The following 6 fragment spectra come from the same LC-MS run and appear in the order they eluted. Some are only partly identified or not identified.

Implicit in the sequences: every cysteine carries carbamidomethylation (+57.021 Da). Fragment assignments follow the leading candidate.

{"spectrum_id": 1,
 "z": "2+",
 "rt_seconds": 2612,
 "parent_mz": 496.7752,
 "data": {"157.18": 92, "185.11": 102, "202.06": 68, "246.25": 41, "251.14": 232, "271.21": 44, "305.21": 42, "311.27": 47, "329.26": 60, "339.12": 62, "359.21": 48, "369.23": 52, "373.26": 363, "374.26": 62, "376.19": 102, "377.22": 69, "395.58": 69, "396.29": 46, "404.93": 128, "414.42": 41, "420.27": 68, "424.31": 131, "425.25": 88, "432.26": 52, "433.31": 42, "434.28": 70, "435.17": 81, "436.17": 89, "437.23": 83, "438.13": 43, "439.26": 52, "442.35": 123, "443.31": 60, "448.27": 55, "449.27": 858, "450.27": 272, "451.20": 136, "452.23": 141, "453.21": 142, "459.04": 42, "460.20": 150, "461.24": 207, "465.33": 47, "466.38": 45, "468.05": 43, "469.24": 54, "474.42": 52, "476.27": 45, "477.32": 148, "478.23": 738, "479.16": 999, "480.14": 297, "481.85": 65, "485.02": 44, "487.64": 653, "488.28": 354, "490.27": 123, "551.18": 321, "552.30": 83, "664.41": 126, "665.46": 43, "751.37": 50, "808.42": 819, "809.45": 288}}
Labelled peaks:
mz,ion
157.18,a2
185.11,b2
246.25,y2
311.27,b4-H2O
376.19,y7++
404.93,y8++
424.31,b5-H2O
442.35,b5
461.24,y9++
476.27,y4-H2O
477.32,y4-NH3
487.64,precursor-H2O++
551.18,y5
552.30,y5 13C
664.41,y6
665.46,y6 13C
751.37,y7
808.42,y8
809.45,y8 13C
ID: AIGSIGM(+15.99)TVK (probable)
Calculated mass: 991.5372 Da

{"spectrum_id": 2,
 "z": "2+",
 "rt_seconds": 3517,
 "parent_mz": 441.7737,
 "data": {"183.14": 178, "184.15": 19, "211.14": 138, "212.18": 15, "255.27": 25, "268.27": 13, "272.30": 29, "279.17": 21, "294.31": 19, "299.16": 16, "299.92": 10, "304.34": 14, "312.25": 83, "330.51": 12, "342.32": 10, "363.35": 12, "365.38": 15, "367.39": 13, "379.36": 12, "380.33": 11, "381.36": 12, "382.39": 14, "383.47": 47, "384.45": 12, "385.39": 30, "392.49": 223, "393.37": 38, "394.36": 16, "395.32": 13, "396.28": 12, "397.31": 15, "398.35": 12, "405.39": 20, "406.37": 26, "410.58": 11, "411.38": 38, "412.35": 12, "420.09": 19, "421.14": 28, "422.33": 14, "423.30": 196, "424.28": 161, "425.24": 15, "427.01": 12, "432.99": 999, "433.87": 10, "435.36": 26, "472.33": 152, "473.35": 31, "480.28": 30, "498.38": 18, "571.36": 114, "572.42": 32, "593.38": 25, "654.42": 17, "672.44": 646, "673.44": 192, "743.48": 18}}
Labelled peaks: no ion series assigned
ID: no confident match

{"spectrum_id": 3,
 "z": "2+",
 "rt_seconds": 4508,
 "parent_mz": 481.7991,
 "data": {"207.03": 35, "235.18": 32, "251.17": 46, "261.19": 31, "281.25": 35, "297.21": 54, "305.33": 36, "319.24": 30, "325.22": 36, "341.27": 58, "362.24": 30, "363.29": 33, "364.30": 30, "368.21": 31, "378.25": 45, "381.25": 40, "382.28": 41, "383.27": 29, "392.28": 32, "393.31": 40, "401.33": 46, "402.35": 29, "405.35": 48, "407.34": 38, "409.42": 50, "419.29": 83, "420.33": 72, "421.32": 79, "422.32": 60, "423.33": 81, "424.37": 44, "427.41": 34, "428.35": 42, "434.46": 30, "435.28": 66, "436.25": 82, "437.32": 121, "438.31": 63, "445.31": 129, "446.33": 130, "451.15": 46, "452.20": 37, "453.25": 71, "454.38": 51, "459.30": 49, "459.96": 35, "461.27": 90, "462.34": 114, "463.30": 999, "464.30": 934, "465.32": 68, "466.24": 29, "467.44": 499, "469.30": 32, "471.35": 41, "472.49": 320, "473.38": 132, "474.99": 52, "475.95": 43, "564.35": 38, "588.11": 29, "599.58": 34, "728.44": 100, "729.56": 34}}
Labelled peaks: no ion series assigned
ID: unknown

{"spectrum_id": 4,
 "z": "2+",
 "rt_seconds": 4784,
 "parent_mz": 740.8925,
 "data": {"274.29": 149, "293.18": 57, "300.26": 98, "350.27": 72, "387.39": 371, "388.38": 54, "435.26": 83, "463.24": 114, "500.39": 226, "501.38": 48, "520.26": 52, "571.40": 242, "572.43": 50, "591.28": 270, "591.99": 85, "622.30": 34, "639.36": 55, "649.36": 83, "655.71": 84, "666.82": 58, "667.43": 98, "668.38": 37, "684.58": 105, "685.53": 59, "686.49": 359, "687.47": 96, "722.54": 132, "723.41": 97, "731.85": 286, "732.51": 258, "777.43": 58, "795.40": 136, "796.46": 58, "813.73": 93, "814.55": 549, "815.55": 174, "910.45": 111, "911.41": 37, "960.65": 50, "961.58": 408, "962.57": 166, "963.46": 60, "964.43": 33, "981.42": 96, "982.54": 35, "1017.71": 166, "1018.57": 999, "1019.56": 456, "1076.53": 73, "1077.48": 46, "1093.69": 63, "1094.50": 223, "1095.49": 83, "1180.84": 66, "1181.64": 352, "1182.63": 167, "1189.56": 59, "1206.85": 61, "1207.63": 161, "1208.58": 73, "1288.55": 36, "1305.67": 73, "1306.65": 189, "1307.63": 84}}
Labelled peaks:
mz,ion
731.85,precursor-H2O++
732.51,y6
1017.71,y9
1076.53,b9-NH3
1077.48,b9-NH3 13C
1093.69,b9
1180.84,y10
1189.56,b10-NH3
1306.65,a11
ID: HYYLGDESKIKK (unlikely)

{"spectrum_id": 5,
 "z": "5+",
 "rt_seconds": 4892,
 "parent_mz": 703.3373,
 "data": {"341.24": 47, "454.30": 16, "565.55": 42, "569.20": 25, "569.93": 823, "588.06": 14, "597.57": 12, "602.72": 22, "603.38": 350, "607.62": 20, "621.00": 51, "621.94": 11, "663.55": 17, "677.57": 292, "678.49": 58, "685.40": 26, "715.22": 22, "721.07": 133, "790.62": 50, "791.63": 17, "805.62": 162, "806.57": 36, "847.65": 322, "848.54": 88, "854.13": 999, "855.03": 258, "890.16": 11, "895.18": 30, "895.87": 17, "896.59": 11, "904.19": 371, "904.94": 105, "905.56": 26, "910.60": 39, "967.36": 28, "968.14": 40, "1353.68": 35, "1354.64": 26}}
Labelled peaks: no ion series assigned
ID: none found

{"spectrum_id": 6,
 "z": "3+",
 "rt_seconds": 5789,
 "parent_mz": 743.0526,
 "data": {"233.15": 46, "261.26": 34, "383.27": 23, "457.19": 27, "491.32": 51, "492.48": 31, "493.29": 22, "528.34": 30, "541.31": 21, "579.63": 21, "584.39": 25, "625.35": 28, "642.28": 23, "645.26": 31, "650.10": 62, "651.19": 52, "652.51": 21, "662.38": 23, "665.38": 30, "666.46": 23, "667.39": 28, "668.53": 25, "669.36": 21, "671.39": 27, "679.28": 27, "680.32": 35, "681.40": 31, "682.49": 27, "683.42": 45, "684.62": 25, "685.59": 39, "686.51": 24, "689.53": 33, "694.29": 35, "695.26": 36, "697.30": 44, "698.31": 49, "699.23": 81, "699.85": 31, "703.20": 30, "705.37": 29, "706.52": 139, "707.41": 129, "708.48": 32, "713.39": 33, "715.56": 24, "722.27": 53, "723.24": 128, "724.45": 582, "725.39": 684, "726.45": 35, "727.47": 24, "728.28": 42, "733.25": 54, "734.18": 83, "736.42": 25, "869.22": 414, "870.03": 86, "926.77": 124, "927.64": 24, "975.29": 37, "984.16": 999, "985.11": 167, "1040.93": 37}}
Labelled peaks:
mz,ion
233.15,a2
261.26,b2
491.32,b4
584.39,y11++
625.35,y5
703.20,b6
706.52,y13++ or y6-H2O
724.45,y6
869.22,y16++
926.77,y17++
984.16,y18++
ID: FLDDPDLIMGGIESVHTLVR (probable)
Calculated mass: 2226.1355 Da

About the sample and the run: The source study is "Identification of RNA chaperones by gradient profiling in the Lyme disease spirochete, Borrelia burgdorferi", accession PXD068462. The sample under study is from Borreliella burgdorferi. Gradient profiling of Borrelia burgdorferi lysate on a glycerol gradient to find RNA-binding proteins that co-sediment with small RNAs and nascent mRNAs. Proteins in each gradient fraction of one lysate were identified by label-free LC-MS/MS; candidate proteins were then tested for RNA chaperone activity in vitro. The sample: run type: fraction series; strain: B31-5A4; material: cell lysate; medium: BSK-II medium; extract: glycerol gradient 10-40% fraction; fraction: fraction 5. Digestion enzyme: trypsin. The instrument in this experiment was LTQ Orbitrap Velos; ions were fragmented by CID. Expect fragment mass errors of up to 0.5 m/z.